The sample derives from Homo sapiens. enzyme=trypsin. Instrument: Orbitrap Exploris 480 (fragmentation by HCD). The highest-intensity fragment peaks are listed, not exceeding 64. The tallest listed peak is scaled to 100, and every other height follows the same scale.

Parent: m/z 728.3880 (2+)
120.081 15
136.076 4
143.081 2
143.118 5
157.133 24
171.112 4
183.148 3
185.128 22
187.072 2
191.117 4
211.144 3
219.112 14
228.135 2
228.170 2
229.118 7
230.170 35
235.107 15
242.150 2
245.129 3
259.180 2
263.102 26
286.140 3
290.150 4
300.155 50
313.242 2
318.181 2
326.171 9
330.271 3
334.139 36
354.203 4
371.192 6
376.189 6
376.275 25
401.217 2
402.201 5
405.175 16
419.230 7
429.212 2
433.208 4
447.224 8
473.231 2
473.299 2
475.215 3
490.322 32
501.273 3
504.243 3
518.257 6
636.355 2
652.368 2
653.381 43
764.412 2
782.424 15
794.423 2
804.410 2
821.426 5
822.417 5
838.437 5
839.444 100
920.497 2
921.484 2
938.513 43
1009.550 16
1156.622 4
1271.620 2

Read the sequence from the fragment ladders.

The neutral mass of the precursor (m/z 728.3880, 2+) is 1454.761 Da.

The y series goes from the C-terminus, and its starting value is water plus a proton (19.018):
y1 376.275: +357.257 = K(+229.16)
y2 490.322: +114.047 = N
y3 653.381: +163.059 = Y
y4 782.424: +129.043 = E
y5 839.444: +57.020 = G
y6 938.513: +99.069 = V
y7 1009.550: +71.037 = A
y8 1156.622: +147.072 = F
Last y ion to MH+: 299.15 = tentatively L/I + W, order unknown

The b series is read from the N-terminus and starts from a proton (1.007):
b2 185.128: +184.121 = tentatively A + L/I, order unknown
b3 300.155: +115.027 = D
b4 447.224: +147.069 = F
b5 518.257: +71.033 = A

These steps get as far as [184.121 Da]DFAVGEYNK[TMT6plex], leaving the gaps open.

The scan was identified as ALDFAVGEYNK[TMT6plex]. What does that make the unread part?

AL accounts for the 184.121 gap (calc. 184.121).
Calculated mass 1454.761 Da; observed 1454.761 Da.

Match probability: 0.99
Explained peaks: 120.081 -> F immonium | 136.076 -> Y immonium | 143.118 -> int AV-CO | 157.133 -> a2+ | 171.112 -> int AV | 185.128 -> b2+ | 187.072 -> int GE | 191.117 -> int FA-CO | 219.112 -> int FA | 228.135 -> int AVG | 229.118 -> int LD | 230.170 -> tag ion | 235.107 -> int DF-CO | 263.102 -> int DF | 286.140 -> int VGE | 300.155 -> b3+ | 318.181 -> int FAV | 334.139 -> int DFA | 376.189 -> int LDF | 376.275 -> y1+ | 419.230 -> a4+ | 429.212 -> b4-H2O+ | 433.208 -> int DFAV | 447.224 -> b4+ | 490.322 -> y2+ | 518.257 -> b5+ | 636.355 -> y3-NH3+ | 653.381 -> y3+ | 764.412 -> y4-H2O+ | 782.424 -> y4+ | 821.426 -> y5-H2O+ | 822.417 -> y5-NH3+ | 839.444 -> y5+ | 920.497 -> y6-H2O+ | 921.484 -> y6-NH3+ | 938.513 -> y6+ | 1009.550 -> y7+ | 1156.622 -> y8+